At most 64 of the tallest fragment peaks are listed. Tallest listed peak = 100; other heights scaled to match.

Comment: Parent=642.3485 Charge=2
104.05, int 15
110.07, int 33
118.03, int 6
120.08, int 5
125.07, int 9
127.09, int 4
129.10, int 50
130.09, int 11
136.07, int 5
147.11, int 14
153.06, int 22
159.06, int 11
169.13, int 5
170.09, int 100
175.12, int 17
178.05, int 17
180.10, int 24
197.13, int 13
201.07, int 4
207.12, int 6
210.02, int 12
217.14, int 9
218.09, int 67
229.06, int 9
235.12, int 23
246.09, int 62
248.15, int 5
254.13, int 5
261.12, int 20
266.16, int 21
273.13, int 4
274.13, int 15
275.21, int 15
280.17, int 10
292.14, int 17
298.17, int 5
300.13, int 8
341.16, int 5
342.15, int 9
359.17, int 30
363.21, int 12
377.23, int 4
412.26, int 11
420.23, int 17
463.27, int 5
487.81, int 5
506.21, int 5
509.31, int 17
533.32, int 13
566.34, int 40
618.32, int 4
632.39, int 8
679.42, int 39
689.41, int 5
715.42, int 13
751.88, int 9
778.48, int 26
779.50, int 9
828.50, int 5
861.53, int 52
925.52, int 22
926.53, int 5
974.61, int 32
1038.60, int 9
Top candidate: NMIM(ox)VLGPHKK
Certainty: 99%
Chemical formula: C56H98N16O14S2
Calculated mass: 1282.6890 Da
Precursor error: -5.1 ppm
Matched intensity: 64%
Backbone bonds with an ion: 9 of 10
Organism: Streptomyces coelicolor
Neutral mass: 1282.682 Da
Residues whose order the peaks leave open: N1-M2
Annotated peaks:
104.05 immonium M
110.07 immonium H
129.10 y1-H2O
130.09 y1-NH3
147.11 y1
207.12 internal PH-CO
218.09 a2
229.06 b2-NH3
235.12 internal PH
246.09 b2
261.12 internal IM(ox)
266.16 internal HK
275.21 y2
292.14 internal GPH
341.16 b3-H2O
342.15 b3-NH3
359.17 b3
363.21 internal PHK
412.26 y3
420.23 internal GPHK
463.27 y8^2
506.21 b4
509.31 y4
566.34 y5
679.42 y6
778.48 y7
861.53 y8-CH4SO
925.52 y8
974.61 y9-CH4SO
1038.60 y9

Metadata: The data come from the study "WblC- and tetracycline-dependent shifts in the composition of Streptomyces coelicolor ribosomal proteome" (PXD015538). Organism: Streptomyces coelicolor A3(2). The study tests whether the antibiotic-responsive transcription factor WblC (WhiB7) changes the protein composition of ribosomes during tetracycline stress in Streptomyces coelicolor. 70S ribosome fractions from untreated wild type, tetracycline-treated wild type and tetracycline-treated ΔwblC cells were compared by label-free quantitative proteomics. Sample conditions: strain: A3(2); material: 70S ribosome fraction; genotype: wild type; treatment: untreated. The digestion used trypsin. MS/MS on Q Exactive, fragmentation by HCD.